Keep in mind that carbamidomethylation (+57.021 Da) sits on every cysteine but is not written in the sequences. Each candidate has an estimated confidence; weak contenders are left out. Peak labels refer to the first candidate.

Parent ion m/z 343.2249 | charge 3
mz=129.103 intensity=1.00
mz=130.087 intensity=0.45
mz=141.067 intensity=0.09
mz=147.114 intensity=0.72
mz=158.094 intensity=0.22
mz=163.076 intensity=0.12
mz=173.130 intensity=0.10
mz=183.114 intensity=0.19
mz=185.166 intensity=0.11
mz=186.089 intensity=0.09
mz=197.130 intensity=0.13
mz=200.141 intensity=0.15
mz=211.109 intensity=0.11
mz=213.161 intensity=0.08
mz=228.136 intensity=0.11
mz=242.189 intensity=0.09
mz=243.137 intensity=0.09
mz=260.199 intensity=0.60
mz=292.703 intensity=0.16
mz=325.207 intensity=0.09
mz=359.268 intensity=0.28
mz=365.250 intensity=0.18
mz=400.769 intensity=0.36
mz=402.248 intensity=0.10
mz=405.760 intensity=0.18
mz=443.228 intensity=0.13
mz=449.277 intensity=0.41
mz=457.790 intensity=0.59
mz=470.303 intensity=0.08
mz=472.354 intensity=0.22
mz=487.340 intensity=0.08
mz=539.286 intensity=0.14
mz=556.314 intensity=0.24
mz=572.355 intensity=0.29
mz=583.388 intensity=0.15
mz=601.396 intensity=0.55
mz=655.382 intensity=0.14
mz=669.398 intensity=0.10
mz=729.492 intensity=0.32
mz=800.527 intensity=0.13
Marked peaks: y1 147.114; y2 260.199; y3 359.268; y4 472.354; y5 601.396; y6 729.492; y6^2 365.250; y7 800.527; y7^2 400.769; y8^2 457.790; b2 228.136; b5 556.314; b6 669.398; y1-H2O 129.103; y1-NH3 130.087; y2-H2O 242.189; y5-H2O 583.388; y8-NH3^2 449.277; b2-NH3 211.109; b5-NH3 539.286; a2 200.141; int NA-CO 158.094; int IV-CO 185.166; int NA 186.089; int IV 213.161; int EI 243.137; int NAKE 443.228; int KEIV 470.303
Top hit: LNAKEIVLK
Estimated probability: 99%
Runners-up: nothing close
Monoisotopic mass: 1026.6437 Da; Precursor error: +8.9 ppm; Bond coverage: 8 of 8; From protein: Succinate--CoA ligase [GDP-forming] subunit beta, mitochondrial (SUCLG2, Q96I99); Protein's organism: Homo sapiens; Precursor neutral mass: 1026.653 Da; Residues whose order the peaks leave open: none

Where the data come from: This one is from Homo sapiens. The digesting enzyme was trypsin. Fragmentation technique: HCD.